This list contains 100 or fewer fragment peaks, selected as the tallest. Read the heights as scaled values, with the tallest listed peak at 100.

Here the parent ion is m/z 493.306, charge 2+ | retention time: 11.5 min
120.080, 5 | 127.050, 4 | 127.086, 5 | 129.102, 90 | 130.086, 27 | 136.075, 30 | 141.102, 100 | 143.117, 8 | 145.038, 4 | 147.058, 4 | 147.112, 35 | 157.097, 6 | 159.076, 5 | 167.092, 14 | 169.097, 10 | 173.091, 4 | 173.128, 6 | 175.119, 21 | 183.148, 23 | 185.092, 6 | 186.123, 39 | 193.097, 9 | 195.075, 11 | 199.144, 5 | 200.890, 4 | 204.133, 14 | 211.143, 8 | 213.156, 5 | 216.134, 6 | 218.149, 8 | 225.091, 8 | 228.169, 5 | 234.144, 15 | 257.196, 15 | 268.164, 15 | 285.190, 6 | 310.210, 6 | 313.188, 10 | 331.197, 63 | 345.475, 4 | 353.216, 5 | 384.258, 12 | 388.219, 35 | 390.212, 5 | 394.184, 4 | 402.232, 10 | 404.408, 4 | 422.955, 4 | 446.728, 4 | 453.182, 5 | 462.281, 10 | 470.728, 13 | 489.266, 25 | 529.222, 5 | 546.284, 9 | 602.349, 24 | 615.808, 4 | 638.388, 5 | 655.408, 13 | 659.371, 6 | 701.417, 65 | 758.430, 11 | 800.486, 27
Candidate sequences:
1. [+57.0215]-KVVISAPSK (90%)
Modifications: carbamidomethylation on the N-terminus
Molecular formula: C44H80N12O13
Theoretical neutral mass: 984.5968 Da
Cleavages seen: 8 of 8
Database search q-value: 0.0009
Peaks accounted for: 141.10 is internal AP-CO; 129.10 is y1-H2O; 701.42 is y7; 331.20 is y3; 186.12 is b1; 147.11 is y1; 130.09 is y1-NH3; 800.49 is y8; 489.27 is y5; 602.35 is y6; 234.14 is y2; 268.16 is b2-NH3; 257.20 is a2; 655.41 is b6; 384.26 is b3; 169.10 is internal AP; 313.19 is y3-H2O; 402.23 is y4; 216.13 is y2-H2O; 157.10 is internal PS-CO; 285.19 is b2; 185.09 is internal PS; 199.14 is internal VV; 159.08 is internal SA; 638.39 is b6-NH3

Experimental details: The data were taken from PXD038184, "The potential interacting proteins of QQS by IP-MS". The sample is from Arabidopsis thaliana. Recorded for this sample: material: anthers; time: flower stage 12-15; extract: immunoprecipitate. Proteins were proteolysed with trypsin. Recorded with HCD fragmentation (instrument: LTQ).